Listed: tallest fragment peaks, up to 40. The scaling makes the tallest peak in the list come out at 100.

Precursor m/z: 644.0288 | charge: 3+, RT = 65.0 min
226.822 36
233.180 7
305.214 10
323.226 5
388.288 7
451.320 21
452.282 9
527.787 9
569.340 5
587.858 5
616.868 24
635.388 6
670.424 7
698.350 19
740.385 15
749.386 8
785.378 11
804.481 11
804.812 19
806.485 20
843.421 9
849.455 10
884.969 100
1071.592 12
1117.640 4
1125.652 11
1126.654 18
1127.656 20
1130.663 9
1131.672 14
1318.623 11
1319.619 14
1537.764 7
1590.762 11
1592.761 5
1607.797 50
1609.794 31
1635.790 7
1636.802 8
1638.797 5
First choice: (tmtpro)-FMDSIRPVNDK(tmtpro)
Reliability: 99%
Theoretical neutral mass: 1929.0639 Da; Backbone bonds with an ion: 5 of 10; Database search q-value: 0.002; Neutral mass: 1929.065 Da; Residues whose order the peaks leave open: M2-D3, I5-R6, P7-D10
Fragment ions:
451.320 y1
616.868 y8(2+)
452.282 b1
698.350 b3
785.378 b4
527.787 b6(2+)
740.385 b10(2+)
305.214 whole tag

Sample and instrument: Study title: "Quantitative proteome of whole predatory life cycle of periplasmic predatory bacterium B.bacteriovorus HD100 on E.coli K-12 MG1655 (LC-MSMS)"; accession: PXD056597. Biological source: Bdellovibrio bacteriovorus HD100. Sample details: strain: HD100 and K-12 MG1655; material: cell pellet; genotype: wild type; medium: Ca/HEPES buffer. enzyme=trypsin. Spectra were acquired on Orbitrap Fusion Lumos.